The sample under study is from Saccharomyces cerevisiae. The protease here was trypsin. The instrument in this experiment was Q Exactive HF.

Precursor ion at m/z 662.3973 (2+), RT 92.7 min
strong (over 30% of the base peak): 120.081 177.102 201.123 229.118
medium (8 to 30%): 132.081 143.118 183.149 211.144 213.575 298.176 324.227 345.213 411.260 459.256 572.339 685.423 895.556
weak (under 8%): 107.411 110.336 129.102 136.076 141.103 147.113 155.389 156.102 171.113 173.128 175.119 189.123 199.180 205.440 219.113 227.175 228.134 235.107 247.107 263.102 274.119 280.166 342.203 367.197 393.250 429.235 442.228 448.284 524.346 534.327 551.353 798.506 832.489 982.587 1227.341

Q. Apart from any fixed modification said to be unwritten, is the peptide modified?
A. None to report.

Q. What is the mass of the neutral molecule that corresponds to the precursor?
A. Applying (m/z − 1.00728) × 2 yields 1322.780 Da.

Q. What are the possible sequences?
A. DIISPLLLNPTK - 99%

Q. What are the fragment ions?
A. y1-H2O at 129.10, y1 at 147.11, internal-PL-CO at 183.15, internal-II-CO at 199.18, a2 at 201.12, internal-PL at 211.14, internal-II at 227.18, internal-LN at 228.13, b2 at 229.12, internal-ISP-H2O at 280.17, internal-ISP at 298.18, internal-PLL at 324.23, b3 at 342.20, y3 at 345.21, internal-IISP at 411.26, b4 at 429.24, y4-NH3 at 442.23, y8(2+) at 448.28, y4 at 459.26, internal-PLLLN at 551.35, y5 at 572.34, y6 at 685.42, y7 at 798.51, y8 at 895.56, y9 at 982.59